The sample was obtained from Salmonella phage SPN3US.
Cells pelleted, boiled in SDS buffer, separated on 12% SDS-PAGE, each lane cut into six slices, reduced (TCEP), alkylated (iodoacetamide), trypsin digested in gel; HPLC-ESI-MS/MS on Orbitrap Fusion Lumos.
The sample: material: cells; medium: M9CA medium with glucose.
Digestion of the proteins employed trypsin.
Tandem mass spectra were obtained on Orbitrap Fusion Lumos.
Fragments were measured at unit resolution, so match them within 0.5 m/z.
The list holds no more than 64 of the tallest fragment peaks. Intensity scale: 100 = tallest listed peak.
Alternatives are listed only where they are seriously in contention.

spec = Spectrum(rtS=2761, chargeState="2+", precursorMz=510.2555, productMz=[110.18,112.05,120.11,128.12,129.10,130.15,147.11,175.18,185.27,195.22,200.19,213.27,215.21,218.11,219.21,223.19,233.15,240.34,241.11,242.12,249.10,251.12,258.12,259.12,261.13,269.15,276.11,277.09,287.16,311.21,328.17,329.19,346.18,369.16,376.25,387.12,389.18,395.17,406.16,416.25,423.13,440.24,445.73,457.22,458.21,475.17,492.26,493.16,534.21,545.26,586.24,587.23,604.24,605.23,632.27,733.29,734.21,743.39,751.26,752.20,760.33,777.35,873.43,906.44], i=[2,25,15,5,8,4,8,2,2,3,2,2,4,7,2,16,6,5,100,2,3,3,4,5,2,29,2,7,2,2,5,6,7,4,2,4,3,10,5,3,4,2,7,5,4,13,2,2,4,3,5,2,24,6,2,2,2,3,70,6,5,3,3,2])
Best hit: (+26.02)-ELFEEQAK
Confidence in the match: 85%
Share of listed intensity explained: 66%
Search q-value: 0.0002
Order not shown by the fragments: E1-L2
Ions assigned:
120.11: imm. F
128.12: a1
129.10: y1-H2O
147.11: y1
200.19: y2-H2O
218.11: y2
241.11: a2
251.12: b2-H2O
269.15: b2
328.17: y3-H2O
329.19: y3-NH3
346.18: y3
416.25: b3
457.22: y4-H2O
475.17: y4
545.26: b4
586.24: y5-H2O
604.24: y5
605.23: y5 isotope
733.29: y6-H2O
751.26: y6
752.20: y6 isotope
873.43: b7